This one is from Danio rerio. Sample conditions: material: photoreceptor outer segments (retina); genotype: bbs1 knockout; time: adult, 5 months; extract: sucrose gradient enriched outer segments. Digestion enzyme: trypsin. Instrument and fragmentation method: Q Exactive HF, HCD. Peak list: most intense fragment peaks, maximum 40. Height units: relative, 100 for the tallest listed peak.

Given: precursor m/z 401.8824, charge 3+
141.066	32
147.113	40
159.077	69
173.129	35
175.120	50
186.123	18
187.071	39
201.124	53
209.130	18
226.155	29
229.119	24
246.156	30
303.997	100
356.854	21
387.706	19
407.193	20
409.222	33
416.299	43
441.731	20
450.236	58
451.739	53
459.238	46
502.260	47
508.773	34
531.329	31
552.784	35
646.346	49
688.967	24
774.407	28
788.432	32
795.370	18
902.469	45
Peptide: VTTGAQDDLRK [99%]
Intensity explained: 51% | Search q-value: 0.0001 | Taxon: Danio rerio | Measured neutral mass: 1202.625 Da
Peaks accounted for:
y1	147.113
y3	416.299
y4	531.329
y5	646.346
y6	774.407
y6²⁺	387.706
y8	902.469
y8²⁺	451.739
y9²⁺	502.260
y10²⁺	552.784
b2	201.124
a2	173.129
int(TG-H2O)	141.066
int(TG)	159.077
int(DL)	229.119